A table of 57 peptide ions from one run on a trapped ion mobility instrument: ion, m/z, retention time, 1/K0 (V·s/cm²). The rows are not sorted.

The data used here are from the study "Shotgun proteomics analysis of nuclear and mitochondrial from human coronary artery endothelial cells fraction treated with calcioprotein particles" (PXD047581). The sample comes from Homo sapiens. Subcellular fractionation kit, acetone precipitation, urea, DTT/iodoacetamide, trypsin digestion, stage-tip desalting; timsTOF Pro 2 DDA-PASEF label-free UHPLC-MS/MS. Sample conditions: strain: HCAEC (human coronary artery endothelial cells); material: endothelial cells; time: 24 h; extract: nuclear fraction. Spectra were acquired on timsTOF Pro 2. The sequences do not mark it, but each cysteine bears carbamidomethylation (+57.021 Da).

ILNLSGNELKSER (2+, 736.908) RT 18.9 min; 1/K0 = 1.078
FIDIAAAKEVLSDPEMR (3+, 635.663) RT 41.3 min; 1/K0 = 0.869
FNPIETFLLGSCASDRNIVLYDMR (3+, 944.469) RT 51.3 min; 1/K0 = 1.011
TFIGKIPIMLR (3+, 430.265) RT 37.1 min; 1/K0 = 0.816
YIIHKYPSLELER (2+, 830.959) RT 22.1 min; 1/K0 = 1.113
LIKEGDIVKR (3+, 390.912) RT 10.1 min; 1/K0 = 0.736
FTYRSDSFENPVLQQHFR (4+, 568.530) RT 28.5 min; 1/K0 = 0.856
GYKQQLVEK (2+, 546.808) RT 7.9 min; 1/K0 = 0.879
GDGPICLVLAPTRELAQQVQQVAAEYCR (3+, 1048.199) RT 51.8 min; 1/K0 = 1.047
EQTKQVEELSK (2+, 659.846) RT 8.1 min; 1/K0 = 0.968
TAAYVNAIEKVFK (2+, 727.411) RT 34.2 min; 1/K0 = 1.046
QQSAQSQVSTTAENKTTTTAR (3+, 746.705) RT 8.6 min; 1/K0 = 0.975
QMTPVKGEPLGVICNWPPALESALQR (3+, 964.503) RT 46.8 min; 1/K0 = 1.015
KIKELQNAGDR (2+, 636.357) RT 7.2 min; 1/K0 = 0.938
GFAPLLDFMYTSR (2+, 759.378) RT 50.2 min; 1/K0 = 1.018
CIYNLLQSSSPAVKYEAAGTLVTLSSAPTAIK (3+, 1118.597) RT 46.9 min; 1/K0 = 1.321
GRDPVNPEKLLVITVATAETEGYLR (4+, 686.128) RT 48.8 min; 1/K0 = 0.965
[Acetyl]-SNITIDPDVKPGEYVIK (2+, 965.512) RT 37.7 min; 1/K0 = 1.197
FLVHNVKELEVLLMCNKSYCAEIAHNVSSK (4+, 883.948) RT 41.7 min; 1/K0 = 1.067
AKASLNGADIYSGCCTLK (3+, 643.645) RT 20.0 min; 1/K0 = 0.894
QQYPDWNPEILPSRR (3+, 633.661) RT 29.6 min; 1/K0 = 0.909
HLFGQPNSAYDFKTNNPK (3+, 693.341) RT 18.4 min; 1/K0 = 0.944
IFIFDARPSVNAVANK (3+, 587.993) RT 33.6 min; 1/K0 = 0.833
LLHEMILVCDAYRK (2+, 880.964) RT 26.1 min; 1/K0 = 1.164
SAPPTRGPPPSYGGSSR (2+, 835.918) RT 8.7 min; 1/K0 = 1.047
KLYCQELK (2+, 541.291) RT 9.2 min; 1/K0 = 0.904
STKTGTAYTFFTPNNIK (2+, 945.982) RT 26.8 min; 1/K0 = 1.138
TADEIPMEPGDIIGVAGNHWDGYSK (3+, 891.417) RT 42.6 min; 1/K0 = 1.104
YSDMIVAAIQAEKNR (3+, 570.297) RT 29.6 min; 1/K0 = 0.907
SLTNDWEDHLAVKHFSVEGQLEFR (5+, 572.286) RT 38.1 min; 1/K0 = 0.883
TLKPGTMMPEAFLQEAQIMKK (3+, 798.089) RT 39.9 min; 1/K0 = 1.060
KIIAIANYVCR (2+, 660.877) RT 23.3 min; 1/K0 = 0.993
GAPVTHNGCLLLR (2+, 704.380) RT 17.1 min; 1/K0 = 1.024
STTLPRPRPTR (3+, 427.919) RT 7.9 min; 1/K0 = 0.773
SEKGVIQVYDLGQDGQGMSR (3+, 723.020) RT 26.2 min; 1/K0 = 0.889
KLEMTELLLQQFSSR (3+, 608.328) RT 43.1 min; 1/K0 = 0.810
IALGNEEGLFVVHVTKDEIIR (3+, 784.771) RT 40.4 min; 1/K0 = 1.056
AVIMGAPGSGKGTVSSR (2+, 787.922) RT 12.1 min; 1/K0 = 1.108
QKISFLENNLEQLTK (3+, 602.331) RT 34.6 min; 1/K0 = 0.817
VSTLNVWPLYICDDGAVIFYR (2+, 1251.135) RT 52.0 min; 1/K0 = 1.317
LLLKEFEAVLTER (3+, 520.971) RT 43.2 min; 1/K0 = 0.804
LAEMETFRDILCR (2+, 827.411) RT 37.3 min; 1/K0 = 1.097
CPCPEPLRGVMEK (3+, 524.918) RT 18.4 min; 1/K0 = 0.849
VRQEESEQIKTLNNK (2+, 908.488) RT 8.3 min; 1/K0 = 1.068
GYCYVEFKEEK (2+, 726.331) RT 16.6 min; 1/K0 = 1.028
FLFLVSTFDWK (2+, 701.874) RT 51.8 min; 1/K0 = 0.986
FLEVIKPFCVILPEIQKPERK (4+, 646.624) RT 44.1 min; 1/K0 = 0.904
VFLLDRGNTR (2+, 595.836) RT 18.0 min; 1/K0 = 0.936
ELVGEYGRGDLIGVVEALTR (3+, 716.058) RT 48.6 min; 1/K0 = 0.993
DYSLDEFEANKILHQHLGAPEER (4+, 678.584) RT 34.7 min; 1/K0 = 0.883
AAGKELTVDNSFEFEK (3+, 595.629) RT 24.3 min; 1/K0 = 0.828
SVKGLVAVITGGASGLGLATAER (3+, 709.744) RT 44.3 min; 1/K0 = 1.069
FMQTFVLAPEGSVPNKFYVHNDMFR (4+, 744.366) RT 43.0 min; 1/K0 = 1.007
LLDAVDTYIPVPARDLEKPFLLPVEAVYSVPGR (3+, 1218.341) RT 51.7 min; 1/K0 = 1.169
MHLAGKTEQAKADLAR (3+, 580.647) RT 9.0 min; 1/K0 = 0.901
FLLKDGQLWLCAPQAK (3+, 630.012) RT 38.2 min; 1/K0 = 0.833
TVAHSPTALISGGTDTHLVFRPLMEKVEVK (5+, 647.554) RT 36.5 min; 1/K0 = 0.938